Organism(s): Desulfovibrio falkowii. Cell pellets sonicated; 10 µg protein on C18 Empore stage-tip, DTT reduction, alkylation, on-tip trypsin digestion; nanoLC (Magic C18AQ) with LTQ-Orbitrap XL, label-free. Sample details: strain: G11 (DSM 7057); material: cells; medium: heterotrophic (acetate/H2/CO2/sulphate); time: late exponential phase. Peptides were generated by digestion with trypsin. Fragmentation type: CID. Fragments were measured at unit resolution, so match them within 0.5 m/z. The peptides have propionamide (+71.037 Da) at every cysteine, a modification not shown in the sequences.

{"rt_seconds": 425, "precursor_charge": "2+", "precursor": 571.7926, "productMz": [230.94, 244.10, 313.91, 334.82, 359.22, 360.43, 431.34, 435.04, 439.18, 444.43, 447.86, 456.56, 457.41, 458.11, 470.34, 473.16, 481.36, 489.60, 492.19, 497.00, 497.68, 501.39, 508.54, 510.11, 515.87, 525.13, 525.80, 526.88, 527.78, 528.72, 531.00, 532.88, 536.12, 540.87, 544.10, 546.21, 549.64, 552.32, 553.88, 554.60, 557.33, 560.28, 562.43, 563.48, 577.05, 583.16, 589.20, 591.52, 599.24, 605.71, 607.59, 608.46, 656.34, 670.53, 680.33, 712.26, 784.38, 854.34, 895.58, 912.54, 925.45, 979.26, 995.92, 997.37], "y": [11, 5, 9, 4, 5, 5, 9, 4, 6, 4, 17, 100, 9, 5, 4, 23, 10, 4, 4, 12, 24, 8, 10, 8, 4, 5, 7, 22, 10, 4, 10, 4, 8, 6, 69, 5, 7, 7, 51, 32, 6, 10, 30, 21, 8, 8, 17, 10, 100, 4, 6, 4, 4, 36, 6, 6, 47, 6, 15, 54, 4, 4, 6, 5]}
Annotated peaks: 431.34 (y_5) | 599.24 (y_7) | 670.53 (y_8) | 784.38 (y_9) | 912.54 (y_10) | 456.56 (y_10(2+)) | 230.94 (b_2) | 359.22 (b_3) | 473.16 (b_4) | 544.10 (b_5) | 712.26 (b_7) | 854.34 (b_9) | 925.45 (b_10) | 562.43 (precursor-H2O(2+))
Call: TEQNAPAAAAAK
ID confidence: very high
Elemental formula: C47H79N15O18
Precursor error: -1.8 ppm
Intensity explained: 52%
Cleavages seen: 7 of 11
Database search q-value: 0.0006
Observed mass: 1141.571 Da